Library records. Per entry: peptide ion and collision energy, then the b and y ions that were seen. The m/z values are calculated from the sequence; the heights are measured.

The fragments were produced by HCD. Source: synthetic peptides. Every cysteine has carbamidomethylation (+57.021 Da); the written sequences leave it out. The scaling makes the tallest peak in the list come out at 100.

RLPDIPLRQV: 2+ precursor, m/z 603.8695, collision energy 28
118.086=20 y1
246.145=3 y2
270.192=7 b2
481.301=30 b8++
482.272=100 b4
545.330=7 b9++
595.356=96 b5
612.383=12 y5
725.467=100 y6
805.493=5 b7
937.547=21 y8
1050.631=12 y9

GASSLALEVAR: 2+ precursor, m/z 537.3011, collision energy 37
129.066=16 b2
175.119=15 y1
216.098=6 b3
246.156=7 y2
294.179=1 y5++
303.130=1 b4
345.224=15 y3
386.240=1 y7++
416.214=1 b5
474.267=25 y4
487.251=1 b6
587.351=50 y5
658.388=100 y6
771.472=30 y7
858.504=19 y8
945.536=15 y9

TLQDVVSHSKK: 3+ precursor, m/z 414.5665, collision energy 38
147.113=86 y1
215.139=27 b2
275.208=22 y2
293.669=10 y5++
343.198=13 b3
343.203=13 y6++
362.240=46 y3
499.299=35 y4
586.331=100 y5
685.399=60 y6
784.468=17 y7
899.495=21 y8